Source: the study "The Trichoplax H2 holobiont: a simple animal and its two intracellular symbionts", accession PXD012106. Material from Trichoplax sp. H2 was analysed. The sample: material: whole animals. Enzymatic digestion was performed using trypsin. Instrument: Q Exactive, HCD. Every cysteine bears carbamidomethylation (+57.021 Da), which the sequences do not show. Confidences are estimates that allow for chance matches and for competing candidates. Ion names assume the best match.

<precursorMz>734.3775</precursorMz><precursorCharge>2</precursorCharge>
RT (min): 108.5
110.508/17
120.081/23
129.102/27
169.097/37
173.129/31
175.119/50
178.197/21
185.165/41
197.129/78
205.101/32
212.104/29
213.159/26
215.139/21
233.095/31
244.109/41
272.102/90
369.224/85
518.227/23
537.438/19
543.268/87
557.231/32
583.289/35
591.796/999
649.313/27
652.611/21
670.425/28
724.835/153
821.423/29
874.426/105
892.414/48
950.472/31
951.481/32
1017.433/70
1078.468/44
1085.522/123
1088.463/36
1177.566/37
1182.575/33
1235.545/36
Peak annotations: y1 +R 175.12, y8 874.43, y10 +PN 1085.52, y10²⁺ 543.27, y11 +P 1182.58, y11²⁺ 591.80, b2 +IT 215.14, y11-NH3²⁺ 583.29, b2-H2O 197.13, int. AP 169.10, int. PN 212.10
Top hit: ITAPPNPSLNSNSR 90%
PTMs: none
Chemical formula: C61H102N20O22
Calculated monoisotopic mass: 1466.7478 Da
Precursor mass error: -5.0 ppm
Share of listed intensity explained: 59%
Source protein: Pre-rRNA-processing protein TSR1 homolog (TRIADDRAFT_527, B3RXV8)
Measured neutral mass: 1466.740 Da
Order not shown by the fragments: I1-T2, P5-N6, P7-S13